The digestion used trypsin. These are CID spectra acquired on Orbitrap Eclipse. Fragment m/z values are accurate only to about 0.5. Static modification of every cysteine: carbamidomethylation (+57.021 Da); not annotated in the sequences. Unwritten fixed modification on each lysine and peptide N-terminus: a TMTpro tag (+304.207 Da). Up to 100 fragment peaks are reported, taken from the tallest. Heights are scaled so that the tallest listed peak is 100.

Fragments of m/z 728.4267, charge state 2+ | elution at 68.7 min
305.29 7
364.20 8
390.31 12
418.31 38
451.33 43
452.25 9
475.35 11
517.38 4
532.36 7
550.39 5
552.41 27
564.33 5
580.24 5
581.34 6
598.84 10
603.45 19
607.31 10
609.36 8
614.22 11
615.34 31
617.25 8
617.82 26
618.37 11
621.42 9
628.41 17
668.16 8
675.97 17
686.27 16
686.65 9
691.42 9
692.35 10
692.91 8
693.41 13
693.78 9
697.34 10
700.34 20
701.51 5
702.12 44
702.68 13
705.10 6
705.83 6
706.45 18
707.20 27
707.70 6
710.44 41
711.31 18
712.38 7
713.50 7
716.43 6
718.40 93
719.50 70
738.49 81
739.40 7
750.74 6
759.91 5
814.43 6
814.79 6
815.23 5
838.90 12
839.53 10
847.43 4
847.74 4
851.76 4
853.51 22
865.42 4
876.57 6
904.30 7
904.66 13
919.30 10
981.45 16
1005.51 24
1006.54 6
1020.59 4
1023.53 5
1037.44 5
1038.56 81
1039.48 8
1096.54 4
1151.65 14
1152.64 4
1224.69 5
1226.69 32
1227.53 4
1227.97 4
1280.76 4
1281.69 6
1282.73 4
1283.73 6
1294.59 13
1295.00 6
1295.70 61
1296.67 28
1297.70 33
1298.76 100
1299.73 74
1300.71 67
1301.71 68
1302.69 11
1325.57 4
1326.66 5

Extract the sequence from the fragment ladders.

Precursor: m/z 728.4267; charge: 2+; neutral mass: 1454.839 Da.

y ladder as read from the C-terminus, with water plus a proton (19.018) as the base:
y1 451.33: +432.31 = K(+304.21)
y2 552.41: +101.08 = T
y3 738.49: +186.08 = W
y4 853.51: +115.02 = D
y? 981.45: +127.94 = a gap, perhaps Q, or A + G
y? 1038.56: +57.11 = G
Gap between the last y ion and the whole peptide (MH+): 417.29 = L/I with the terminal +304.21

b ions, from the N-terminus, starting at a proton (1.007):
b1 418.31: +417.30 = L/I with the terminal +304.21
b2 475.35: +57.04 = G
b3 532.36: +57.01 = G
b4 603.45: +71.09 = A
b5 718.40: +114.95 = D
b7 1005.51: +287.11 = a gap, perhaps M + R, or T + W
Interval from the last b ion to the full peptide (MH+ less H2O): 432.33 = K(+304.21)

The peptide comes out as LGGADWTK, calculated mass 1454.838 Da. The masses do not tell L from I, so that choice is not read from the ladders.

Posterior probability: 0.99
Identified fragments:
* 390.31 = a1
* 418.31 = b1
* 451.33 = y1
* 452.25 = y1 isotope
* 475.35 = b2
* 532.36 = b3
* 552.41 = y2
* 603.45 = b4
* 700.34 = b5-H2O
* 701.51 = b5-H2O isotope
* 718.40 = b5
* 738.49 = y3
* 739.40 = y3 isotope
* 853.51 = y4
* 981.45 = y6
* 1005.51 = b7
* 1006.54 = b7 isotope
* 1020.59 = y7-H2O
* 1038.56 = y7
* 1039.48 = y7 isotope